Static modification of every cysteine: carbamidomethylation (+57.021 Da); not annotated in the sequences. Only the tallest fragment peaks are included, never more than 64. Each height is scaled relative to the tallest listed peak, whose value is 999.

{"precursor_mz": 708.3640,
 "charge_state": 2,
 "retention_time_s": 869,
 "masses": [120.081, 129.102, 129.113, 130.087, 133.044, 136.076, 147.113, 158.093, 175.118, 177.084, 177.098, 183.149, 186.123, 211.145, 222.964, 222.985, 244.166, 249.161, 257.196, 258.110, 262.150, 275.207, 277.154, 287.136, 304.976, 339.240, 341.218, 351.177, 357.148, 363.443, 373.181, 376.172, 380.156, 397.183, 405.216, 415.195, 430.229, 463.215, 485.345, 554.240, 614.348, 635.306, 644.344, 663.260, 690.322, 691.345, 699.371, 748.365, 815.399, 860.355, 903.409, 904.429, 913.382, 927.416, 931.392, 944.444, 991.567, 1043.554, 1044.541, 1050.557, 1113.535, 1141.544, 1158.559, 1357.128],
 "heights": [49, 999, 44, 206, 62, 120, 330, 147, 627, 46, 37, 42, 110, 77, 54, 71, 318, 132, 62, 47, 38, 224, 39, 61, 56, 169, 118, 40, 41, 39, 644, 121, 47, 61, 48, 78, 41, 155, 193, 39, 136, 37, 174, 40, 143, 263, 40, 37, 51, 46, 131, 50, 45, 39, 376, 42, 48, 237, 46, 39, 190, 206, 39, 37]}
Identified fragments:
ion	m/z
y1-H2O	129.102
a1	129.113
y1-NH3	130.087
imm C(cam)	133.044
y1	147.113
y2-H2O	257.196
y2	275.207
int(PLK)	339.240
b3	373.181
b6++	380.156
y4	485.345
b11++	635.306
precursor-H2O++	699.371
b7	860.355
b8-H2O	913.382
b8	931.392
y9	1043.554
a10	1113.535
b10	1141.544
y10	1158.559
Proposed peptide: RTDPECTAPLKK
Est. probability: 99%
Modifications: only the fixed ones; Calculated monoisotopic mass: 1414.7238 Da; Matched intensity: 50%; Bonds covered: 7 of 11; Source protein: Cap-specific mRNA (nucleoside-2'-O-)-methyltransferase 1 (Cmtr1, Q9DBC3); Protein positions: 4-15

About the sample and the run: The biological material was derived from Mus musculus. Sample conditions: material: male germ cells; time: round spermatids; fraction: fraction 1. Peptides were produced with trypsin as the protease. Run on Q Exactive HF, fragmented with HCD.